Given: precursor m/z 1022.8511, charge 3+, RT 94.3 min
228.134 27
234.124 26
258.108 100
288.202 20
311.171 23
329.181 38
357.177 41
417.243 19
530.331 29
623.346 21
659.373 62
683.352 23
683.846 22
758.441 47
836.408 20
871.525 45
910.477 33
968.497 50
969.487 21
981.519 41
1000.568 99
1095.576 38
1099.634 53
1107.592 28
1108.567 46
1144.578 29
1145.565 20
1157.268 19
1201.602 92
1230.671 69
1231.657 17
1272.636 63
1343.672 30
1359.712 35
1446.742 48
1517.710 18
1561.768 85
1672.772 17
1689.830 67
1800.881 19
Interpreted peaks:
623.346: y5
910.477: y8
981.519: y9
1144.578: y10
1201.602: y11
1272.636: y12
1343.672: y13
968.497: b9
683.352: b14 2+
329.181: internal GLAS
Peptide: VHVASVNNFPTAAGLASSAAGYACLAYTLAR (fairly high, 90%)
Mods: none
Chemical formula: C136H212N38O41S
Precursor mass error: -2.5 ppm
Explained intensity: 26%
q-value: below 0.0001
Species: Homo sapiens
Neutral mass: 3065.531 Da
Order taken from the database: V1-F9, P10-G14, L15-S18, C24-A26, Y27-R31
Looks chimeric with: ADAVQDSEMVELVELEIR (2+), giving b3 258.108, y2 288.202, b4 357.177, y3 417.243, y4 530.331, y5 659.373, y6 758.441, y7 871.525, y8 1000.568, y9 1099.634, y10 1230.671, y11 1359.712, y12 1446.742, y13 1561.768, y14 1689.830

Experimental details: Sampled organism(s): Homo sapiens. Sample details: strain: HEK293; material: cell lysate; extract: GFP-Trap affinity pull-down. Proteins were proteolysed with trypsin. Tandem mass spectra were obtained on Q Exactive HF-X by means of HCD fragmentation.